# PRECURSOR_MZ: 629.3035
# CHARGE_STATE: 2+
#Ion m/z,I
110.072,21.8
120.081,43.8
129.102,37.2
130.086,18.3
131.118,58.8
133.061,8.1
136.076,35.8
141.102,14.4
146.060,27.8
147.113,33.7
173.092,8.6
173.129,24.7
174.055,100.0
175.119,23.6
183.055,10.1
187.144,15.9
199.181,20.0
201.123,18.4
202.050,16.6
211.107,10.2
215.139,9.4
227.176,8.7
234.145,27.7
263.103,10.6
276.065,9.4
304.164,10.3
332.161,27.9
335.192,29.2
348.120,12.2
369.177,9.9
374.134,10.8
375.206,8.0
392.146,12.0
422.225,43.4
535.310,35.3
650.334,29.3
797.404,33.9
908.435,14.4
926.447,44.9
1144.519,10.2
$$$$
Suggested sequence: LW(diox)EFDLSTSK - 90%
Mods: dioxidation on W2
Molecular formula: C57H84N12O20
Monoisotopic mass: 1256.5925 Da
Error: -0.0 ppm
Share of listed intensity explained: 56%
Bonds covered: 9 of 9
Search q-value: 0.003
Neutral mass: 1256.592 Da
Marked peaks:
147.113  y1 +K
234.145  y2 +S
335.192  y3 +T
422.225  y4 +S
535.310  y5 +L
650.334  y6 +D
797.404  y7 +F
926.447  y8 +E
1144.519  y9 +W(diox)
332.161  b2 +LW(diox)
129.102  y1-18
130.086  y1-17
908.435  y8-18
304.164  a2
173.129  internal LS-28
201.123  internal LS
263.103  internal FD
348.120  internal W(diox)E
374.134  internal EFD-18
392.146  internal EFD
120.081  Imm-F

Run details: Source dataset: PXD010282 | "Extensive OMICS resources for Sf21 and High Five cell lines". Species listed for the study: Spodoptera frugiperda and Trichoplusia ni. Recorded for this sample: strain: Sf21; material: cells; extract: tryptic peptides, high pH reversed-phase prefractionated; method: MaxQuant Andromeda peak list, HCD FTMS. Enzyme: trypsin. The software merged each recognised isotope cluster into one peak at charge 1.